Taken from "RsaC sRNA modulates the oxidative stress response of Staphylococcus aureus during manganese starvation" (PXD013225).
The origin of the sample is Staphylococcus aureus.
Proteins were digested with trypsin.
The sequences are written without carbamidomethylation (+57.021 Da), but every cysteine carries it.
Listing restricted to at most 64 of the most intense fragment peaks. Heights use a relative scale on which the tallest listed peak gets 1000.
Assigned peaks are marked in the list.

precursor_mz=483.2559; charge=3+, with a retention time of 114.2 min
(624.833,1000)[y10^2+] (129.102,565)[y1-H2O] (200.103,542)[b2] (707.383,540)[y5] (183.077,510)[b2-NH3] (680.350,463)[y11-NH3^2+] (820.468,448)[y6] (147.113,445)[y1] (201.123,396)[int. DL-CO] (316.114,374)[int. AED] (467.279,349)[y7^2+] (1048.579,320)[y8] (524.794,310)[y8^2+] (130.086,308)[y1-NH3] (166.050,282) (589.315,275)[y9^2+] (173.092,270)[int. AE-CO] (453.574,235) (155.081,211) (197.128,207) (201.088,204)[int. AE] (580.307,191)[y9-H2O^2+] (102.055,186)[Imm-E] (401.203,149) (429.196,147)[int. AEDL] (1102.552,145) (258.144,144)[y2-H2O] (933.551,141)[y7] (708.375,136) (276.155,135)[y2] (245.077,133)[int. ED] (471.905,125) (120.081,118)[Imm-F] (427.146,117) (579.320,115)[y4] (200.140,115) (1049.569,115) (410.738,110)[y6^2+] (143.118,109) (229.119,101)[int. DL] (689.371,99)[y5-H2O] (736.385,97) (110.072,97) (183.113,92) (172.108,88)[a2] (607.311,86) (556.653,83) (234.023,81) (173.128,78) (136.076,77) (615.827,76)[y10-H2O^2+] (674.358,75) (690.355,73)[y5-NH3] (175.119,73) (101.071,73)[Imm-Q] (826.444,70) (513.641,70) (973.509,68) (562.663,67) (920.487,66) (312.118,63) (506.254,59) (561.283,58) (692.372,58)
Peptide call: AQAEDLIQRFEK - 99%
Formula: C63H102N18O21 | Calculated monoisotopic mass: 1446.7467 Da | Mass error: -0.6 ppm | Neutral mass: 1446.746 Da | Residues whose order the peaks leave open: A1-Q2, R9-F10